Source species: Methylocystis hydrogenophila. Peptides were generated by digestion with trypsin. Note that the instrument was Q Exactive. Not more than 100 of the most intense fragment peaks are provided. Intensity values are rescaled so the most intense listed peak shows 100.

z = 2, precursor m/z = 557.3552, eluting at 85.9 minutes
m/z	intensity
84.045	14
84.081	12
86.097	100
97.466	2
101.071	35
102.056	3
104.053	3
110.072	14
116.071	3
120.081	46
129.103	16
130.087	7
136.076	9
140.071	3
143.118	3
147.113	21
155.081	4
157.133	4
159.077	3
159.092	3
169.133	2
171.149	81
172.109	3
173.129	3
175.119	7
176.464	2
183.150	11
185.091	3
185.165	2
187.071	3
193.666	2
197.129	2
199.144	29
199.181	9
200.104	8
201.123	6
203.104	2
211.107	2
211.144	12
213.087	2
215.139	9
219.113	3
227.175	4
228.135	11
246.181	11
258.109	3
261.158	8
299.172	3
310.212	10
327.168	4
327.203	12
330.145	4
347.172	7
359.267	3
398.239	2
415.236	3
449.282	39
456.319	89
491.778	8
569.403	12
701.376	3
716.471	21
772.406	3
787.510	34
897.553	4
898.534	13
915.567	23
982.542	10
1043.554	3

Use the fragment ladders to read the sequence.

The precursor ion at m/z 557.3552 carries charge 2+, so its neutral mass is 1112.696 Da.

From the C-terminus, the y series, with water plus one proton (19.018) as its origin:
y1 147.113: +128.095 = K
y3 359.267: +212.154 = a gap that could be L/I + V
y4 456.319: +97.052 = P
y5 569.403: +113.084 = L/I
y6 716.471: +147.068 = F
y7 787.510: +71.039 = A
y8 915.567: +128.057 = Q
What remains between the final y ion and the whole peptide (MH+)? 198.14 = a mass that would fit V + V

b fragments, read from the N-terminus, starting with one proton (1.007):
b2 199.144: +198.137 = a mass that would fit V + V
b3 327.203: +128.059 = Q
b4 398.239: +71.036 = A

Putting the steps together: <gap 198.137>QAFLP<gap 212.154>K. This is not a full sequence. L = Leu or Ile.

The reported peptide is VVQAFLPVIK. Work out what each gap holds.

198.137 Da is VV, whose residues add up to 198.137.
212.154 Da is VI, whose residues add up to 212.152.
The whole peptide comes to 1112.696 Da, against 1112.696 measured.

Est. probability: 98%
Ions assigned: 84.045 = imm(Q-NH3), 84.081 = imm(K-NH3), 86.097 = imm(L/I), 101.071 = imm(Q), 120.081 = imm(F), 129.103 = y(1)-H2O, 130.087 = y(1)-NH3, 147.113 = y(1), 169.133 = internal PV-CO, 171.149 = a(2), 172.109 = internal QA-CO, 183.150 = internal LP-CO, 197.129 = internal PV, 199.144 = b(2), 200.104 = internal QA, 211.144 = internal LP, 219.113 = internal AF, 228.135 = internal VQ, 261.158 = internal FL, 299.172 = internal VQA, 310.212 = internal LPV, 327.203 = b(3), 347.172 = internal QAF, 359.267 = y(3), 398.239 = b(4), 456.319 = y(4), 569.403 = y(5), 716.471 = y(6), 787.510 = y(7), 898.534 = y(8)-NH3, 915.567 = y(8)